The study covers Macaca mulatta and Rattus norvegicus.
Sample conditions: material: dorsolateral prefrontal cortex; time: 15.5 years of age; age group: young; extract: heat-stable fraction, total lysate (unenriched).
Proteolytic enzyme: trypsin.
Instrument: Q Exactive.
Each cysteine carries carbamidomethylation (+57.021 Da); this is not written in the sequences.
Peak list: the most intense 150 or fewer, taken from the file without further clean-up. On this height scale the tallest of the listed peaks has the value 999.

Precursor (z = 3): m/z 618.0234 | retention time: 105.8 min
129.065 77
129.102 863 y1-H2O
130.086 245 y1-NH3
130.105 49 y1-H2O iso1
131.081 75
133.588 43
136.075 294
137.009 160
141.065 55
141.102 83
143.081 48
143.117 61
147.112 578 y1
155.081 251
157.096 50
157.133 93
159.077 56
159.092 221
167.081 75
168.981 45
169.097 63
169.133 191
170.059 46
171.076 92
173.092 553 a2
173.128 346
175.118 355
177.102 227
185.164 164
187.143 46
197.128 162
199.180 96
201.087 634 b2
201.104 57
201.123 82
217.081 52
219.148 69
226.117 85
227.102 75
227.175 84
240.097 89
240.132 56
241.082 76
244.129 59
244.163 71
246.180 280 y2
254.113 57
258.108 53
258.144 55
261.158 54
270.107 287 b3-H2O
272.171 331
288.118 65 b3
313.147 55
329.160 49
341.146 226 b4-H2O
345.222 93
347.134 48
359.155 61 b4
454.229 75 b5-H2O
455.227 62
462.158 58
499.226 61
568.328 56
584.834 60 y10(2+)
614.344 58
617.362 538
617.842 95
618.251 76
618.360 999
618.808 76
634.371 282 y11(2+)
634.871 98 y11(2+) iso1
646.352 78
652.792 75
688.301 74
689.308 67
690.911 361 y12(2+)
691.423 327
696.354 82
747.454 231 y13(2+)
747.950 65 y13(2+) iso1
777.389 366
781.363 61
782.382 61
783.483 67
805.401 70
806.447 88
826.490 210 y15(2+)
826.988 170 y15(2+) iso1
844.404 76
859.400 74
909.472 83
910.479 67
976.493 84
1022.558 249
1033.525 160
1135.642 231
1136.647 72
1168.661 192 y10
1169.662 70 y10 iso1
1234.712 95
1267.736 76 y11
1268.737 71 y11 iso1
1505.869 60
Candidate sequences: {"AESAIIVANPREEIIVK": "99%"}
Mods: none | Calculated mass: 1851.0466 Da | Error: +1.0 ppm | Explained intensity: 37% | Bond coverage: 8 of 16 | Order not shown by the fragments: A1-E2, A8-I15